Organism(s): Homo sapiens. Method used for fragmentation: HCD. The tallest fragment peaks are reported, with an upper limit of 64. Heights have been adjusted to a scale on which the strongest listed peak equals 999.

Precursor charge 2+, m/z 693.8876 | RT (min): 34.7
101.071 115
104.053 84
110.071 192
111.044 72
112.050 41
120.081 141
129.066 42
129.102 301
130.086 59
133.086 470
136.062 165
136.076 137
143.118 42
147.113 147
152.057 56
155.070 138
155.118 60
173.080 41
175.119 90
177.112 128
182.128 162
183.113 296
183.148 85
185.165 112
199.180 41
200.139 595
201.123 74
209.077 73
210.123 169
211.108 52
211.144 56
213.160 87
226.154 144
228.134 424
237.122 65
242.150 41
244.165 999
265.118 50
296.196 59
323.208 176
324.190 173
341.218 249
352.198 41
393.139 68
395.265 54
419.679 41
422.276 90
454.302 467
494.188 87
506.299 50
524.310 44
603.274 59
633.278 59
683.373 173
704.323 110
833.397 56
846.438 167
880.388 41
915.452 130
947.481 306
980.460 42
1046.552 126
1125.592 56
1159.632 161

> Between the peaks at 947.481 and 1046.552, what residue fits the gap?
The gap is 99.071, which matches valine (V), residue mass 99.068.

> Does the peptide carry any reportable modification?
Modifications to report: none.

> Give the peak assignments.
m/z 147.113: y1 +K
m/z 244.165: y2 +P
m/z 454.302: y4 +PI
m/z 683.373: y7 +GGD
m/z 846.438: y8 +Y
m/z 947.481: y9 +T
m/z 1046.552: y10 +V
m/z 1159.632: y11 +L
m/z 228.134: b2 +QV
m/z 341.218: b3 +L
m/z 129.102: y1-H2O
m/z 130.086: y1-NH3
m/z 226.154: y2-H2O
m/z 210.123: b2-H2O
m/z 211.108: b2-NH3
m/z 323.208: b3-H2O
m/z 324.190: b3-NH3
m/z 422.276: b4-H2O
m/z 524.310: b5-NH3
m/z 915.452: b9-H2O
m/z 1125.592: b11-H2O
m/z 101.071: a1
m/z 200.139: a2
m/z 183.113: int. VT-H2O
m/z 183.148: int. PI-CO
m/z 185.165: int. VL-CO
m/z 201.123: int. VT
m/z 211.144: int. PI
m/z 213.160: int. VL
m/z 237.122: int. TY-CO
m/z 265.118: int. TY
m/z 393.139: int. YGGD
m/z 136.076: imm(Y)

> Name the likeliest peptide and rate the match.
QVLVTYGGDPIPK
Reliability: secure

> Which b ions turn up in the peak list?
b2 and b3.